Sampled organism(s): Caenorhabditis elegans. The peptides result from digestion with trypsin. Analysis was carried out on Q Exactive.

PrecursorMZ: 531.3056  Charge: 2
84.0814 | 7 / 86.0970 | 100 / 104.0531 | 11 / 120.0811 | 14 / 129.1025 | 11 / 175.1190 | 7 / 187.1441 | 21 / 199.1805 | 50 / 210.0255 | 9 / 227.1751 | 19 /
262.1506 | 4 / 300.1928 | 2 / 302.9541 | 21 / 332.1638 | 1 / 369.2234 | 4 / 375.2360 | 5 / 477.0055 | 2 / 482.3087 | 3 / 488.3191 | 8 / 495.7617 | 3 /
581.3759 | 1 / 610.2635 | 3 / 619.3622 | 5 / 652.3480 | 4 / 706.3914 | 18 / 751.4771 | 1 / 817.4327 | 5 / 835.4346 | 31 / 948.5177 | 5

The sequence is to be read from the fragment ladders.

The 2+ precursor at m/z 531.3056 corresponds to a neutral mass of 1060.597 Da.

y-ion series, C-terminus onward, starting at 19.018 (water plus a proton):
y1 175.1190: +156.1012 = R
y2 262.1506: +87.0316 = S
y3 375.2360: +113.0854 = L/I
y4 488.3191: +113.0831 = L/I
y5 619.3622: +131.0431 = M
y6 706.3914: +87.0292 = S
y7 835.4346: +129.0432 = E
y8 948.5177: +113.0831 = L/I
Delta mass, final y ion to intact peptide (MH+): 113.09 = L/I

The matching peptide is LLESMLLSR; 1060.595 Da is its calculated mass. The masses do not tell L from I, so that choice is not read from the ladders.

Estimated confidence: almost certain
Ions assigned: {"86.0970": "immonium L/I", "104.0531": "immonium M", "175.1190": "y1", "199.1805": "a2", "227.1751": "b2", "262.1506": "y2", "332.1638": "int(SML)", "375.2360": "y3", "488.3191": "y4", "619.3622": "y5", "706.3914": "y6", "835.4346": "y7", "948.5177": "y8"}